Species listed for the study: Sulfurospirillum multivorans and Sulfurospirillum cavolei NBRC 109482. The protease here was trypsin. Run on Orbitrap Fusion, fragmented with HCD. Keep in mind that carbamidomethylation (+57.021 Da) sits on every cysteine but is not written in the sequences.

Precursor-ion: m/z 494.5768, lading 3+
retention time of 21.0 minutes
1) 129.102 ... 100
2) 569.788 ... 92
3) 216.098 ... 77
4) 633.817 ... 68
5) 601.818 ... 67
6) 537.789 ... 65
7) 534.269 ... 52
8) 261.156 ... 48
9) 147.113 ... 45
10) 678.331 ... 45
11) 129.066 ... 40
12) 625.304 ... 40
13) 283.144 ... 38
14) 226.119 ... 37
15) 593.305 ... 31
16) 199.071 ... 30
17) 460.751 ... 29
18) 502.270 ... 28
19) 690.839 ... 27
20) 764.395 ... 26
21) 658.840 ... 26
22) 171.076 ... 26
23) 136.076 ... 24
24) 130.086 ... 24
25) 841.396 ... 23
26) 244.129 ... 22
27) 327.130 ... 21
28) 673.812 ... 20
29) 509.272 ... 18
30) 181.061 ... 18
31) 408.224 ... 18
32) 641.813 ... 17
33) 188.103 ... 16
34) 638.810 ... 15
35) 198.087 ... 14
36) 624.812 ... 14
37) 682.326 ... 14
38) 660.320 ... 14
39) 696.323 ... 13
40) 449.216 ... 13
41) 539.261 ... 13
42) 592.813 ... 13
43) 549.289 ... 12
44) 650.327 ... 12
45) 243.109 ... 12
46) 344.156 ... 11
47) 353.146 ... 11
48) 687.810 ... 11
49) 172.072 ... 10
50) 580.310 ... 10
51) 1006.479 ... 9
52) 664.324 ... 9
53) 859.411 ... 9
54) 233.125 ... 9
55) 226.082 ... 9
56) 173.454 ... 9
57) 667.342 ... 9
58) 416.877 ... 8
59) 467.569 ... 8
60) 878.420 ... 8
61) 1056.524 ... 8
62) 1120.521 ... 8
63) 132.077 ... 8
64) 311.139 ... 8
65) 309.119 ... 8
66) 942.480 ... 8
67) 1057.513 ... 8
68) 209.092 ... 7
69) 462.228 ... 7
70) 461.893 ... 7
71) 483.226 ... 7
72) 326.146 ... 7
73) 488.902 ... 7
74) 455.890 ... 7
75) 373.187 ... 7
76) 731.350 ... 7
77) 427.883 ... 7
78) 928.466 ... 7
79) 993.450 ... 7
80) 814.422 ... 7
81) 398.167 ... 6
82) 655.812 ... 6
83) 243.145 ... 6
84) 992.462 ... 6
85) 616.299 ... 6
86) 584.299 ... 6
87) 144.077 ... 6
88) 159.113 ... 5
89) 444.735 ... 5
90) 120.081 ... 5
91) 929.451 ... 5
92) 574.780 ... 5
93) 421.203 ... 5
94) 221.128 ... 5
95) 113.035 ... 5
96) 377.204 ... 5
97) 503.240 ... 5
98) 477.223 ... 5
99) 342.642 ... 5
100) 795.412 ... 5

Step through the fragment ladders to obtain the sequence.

The 3+ precursor ion, m/z 494.5768, has neutral mass 1480.709 Da.

Starting from water plus a proton (19.018), the y series reads from the C-terminus:
y1 147.113: +128.095 = K
y2 261.156: +114.043 = N
y3 408.224: +147.068 = F
y4 509.272: +101.048 = T
y5 580.310: +71.038 = A
y6 667.342: +87.032 = S
y7 764.395: +97.053 = P
Beyond the last y ion, up to the whole peptide (MH+): 717.32 = an unread stretch

b ladder, starting at 1.007 for a proton, read from the N-terminus:
b2 216.098: +215.091 = possibly N + T, or Q + S (order not shown)
b3 344.156: +128.058 = Q

b 344.156 plus y 764.395 differs from the neutral mass plus two protons by 374.17 = an unread stretch

These steps get as far as <gap 215.091>Q<gap 374.17>PSATFNK, leaving the gaps open.

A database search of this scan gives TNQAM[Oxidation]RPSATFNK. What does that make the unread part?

Gap 215.091 -> TN (215.091)
Gap 374.17 -> AM[Oxidation]R (374.174)
Its calculated mass is 1480.709 Da, and the precursor gives 1480.709.

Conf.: 99%
Interpreted peaks: 129.10 -> y1-H2O, 569.79 -> y10(2+), 216.10 -> b2, 633.82 -> y11(2+), 601.82 -> y11-CH4SO(2+), 537.79 -> y10-CH4SO(2+), 534.27 -> y9(2+), 261.16 -> y2, 147.11 -> y1, 625.30 -> y11-NH3(2+), 199.07 -> b2-NH3, 460.75 -> y8(2+), 502.27 -> y9-CH4SO(2+), 690.84 -> y12(2+), 764.40 -> y7, 658.84 -> y12-CH4SO(2+), 130.09 -> y1-NH3, 244.13 -> y2-NH3, 327.13 -> b3-NH3, 509.27 -> y4, 408.22 -> y3, 188.10 -> a2, 198.09 -> b2-H2O, 624.81 -> y11-H2O(2+), 682.33 -> y12-NH3(2+), 243.11 -> NQ internal, 344.16 -> b3, 580.31 -> y5, 667.34 -> y6, 326.15 -> b3-H2O, 488.90 -> p-NH3(3+), 398.17 -> b4-NH3, 243.15 -> y2-H2O, 120.08 -> Imm-F, 503.24 -> QAM[Oxidation]R internal